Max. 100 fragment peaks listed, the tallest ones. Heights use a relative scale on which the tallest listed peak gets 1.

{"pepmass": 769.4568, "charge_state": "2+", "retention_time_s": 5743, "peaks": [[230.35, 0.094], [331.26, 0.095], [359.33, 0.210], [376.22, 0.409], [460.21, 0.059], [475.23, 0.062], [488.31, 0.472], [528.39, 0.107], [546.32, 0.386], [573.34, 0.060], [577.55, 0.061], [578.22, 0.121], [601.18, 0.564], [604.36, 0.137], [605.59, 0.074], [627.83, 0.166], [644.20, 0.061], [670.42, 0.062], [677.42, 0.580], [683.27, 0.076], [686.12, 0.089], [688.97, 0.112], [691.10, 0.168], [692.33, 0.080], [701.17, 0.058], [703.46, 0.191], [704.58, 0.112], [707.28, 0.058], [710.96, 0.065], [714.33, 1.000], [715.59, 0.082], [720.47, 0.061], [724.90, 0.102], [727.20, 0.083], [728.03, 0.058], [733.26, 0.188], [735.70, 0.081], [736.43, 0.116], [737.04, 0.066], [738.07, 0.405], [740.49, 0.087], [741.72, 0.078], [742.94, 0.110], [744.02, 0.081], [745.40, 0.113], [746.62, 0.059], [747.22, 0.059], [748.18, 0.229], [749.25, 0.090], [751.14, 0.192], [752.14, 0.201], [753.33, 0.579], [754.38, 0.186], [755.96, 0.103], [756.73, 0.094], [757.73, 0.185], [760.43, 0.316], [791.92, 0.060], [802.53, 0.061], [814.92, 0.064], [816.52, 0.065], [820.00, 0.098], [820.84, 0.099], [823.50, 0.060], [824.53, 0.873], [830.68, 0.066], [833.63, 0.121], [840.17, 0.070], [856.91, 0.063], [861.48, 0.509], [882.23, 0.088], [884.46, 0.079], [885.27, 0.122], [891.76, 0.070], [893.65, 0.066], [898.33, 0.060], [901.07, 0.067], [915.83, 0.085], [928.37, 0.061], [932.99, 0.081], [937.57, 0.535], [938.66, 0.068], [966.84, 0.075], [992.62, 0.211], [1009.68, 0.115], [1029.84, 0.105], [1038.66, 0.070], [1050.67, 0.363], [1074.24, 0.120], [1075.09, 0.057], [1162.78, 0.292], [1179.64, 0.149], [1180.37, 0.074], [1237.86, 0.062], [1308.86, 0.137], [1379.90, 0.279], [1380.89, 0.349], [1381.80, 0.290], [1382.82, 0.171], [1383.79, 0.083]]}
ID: (+229.16)-EELLFMK(+42.01)K(+229.16)
P(correct): 99%
Also possible: nothing close
Modifications: a TMT 6/10/11-plex tag on the N-terminus, acetylation on K7 and a TMT 6/10/11-plex tag on K8; Molecular formula: C66[13C]8H122N12[15N]2O18S; Calculated mass: 1536.8991 Da; Mass error: -0.1 ppm; Intensity explained: 44%; Cleavages seen: 7 of 7; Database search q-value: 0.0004; Protein: Keratin, type I cytoskeletal 18 (KRT18, P05783); Protein positions: 208-215; Neutral mass: 1536.899 Da; Order not fixed by the main ion series: none
Marked peaks:
mz,ion
331.26,a1
359.33,b1 or y1-NH3
376.22,y1
460.21,a2
488.31,b2
528.39,y2-H2O
546.32,y2
573.34,a3
601.18,b3
677.42,y3
714.33,b4
760.43,parent-H2O^2
824.53,y4
861.48,b5
937.57,y5
938.66,y5+i
992.62,b6
1050.67,y6
1162.78,b7
1179.64,y7

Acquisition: Species sampled: Homo sapiens. The protease used was trypsin. Setup: Orbitrap Fusion, CID. Low-resolution MS/MS; allow 0.5 m/z on fragment masses.